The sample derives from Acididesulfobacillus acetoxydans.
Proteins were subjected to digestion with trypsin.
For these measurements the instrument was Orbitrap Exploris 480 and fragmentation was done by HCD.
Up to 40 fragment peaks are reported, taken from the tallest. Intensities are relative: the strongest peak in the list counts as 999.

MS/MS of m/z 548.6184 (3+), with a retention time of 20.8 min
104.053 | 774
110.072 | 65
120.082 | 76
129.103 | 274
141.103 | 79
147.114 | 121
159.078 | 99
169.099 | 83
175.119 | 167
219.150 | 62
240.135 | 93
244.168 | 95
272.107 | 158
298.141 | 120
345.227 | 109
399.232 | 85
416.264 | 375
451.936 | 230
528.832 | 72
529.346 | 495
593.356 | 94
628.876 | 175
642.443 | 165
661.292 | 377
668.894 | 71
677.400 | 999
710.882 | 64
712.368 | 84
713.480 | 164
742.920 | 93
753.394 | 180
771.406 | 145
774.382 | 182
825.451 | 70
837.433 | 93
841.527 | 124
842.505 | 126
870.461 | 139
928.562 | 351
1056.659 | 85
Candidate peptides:
1. GREIEVSVLGNDEAR (probable)
PTMs: none | Formula: C67H114N22O26 | Theoretical neutral mass: 1642.8275 Da | Precursor error: +3.6 ppm | Share of listed intensity explained: 16% | Bond coverage: 4 of 14 | Species: Acididesulfobacillus acetoxydans | Residues the ladder does not order: G1-S7, G10-A14
Interpreted peaks:
175.119 → y1
661.292 → y6
774.382 → y7
771.406 → b7
870.461 → b8
753.394 → b7-18
Apparently also in the isolation window: GTMPAEKSQALIAAVR (3+), giving b2 159.078, y3 345.227, y4 416.264, y5 529.346, y8 841.527, y9 928.562, y10 1056.659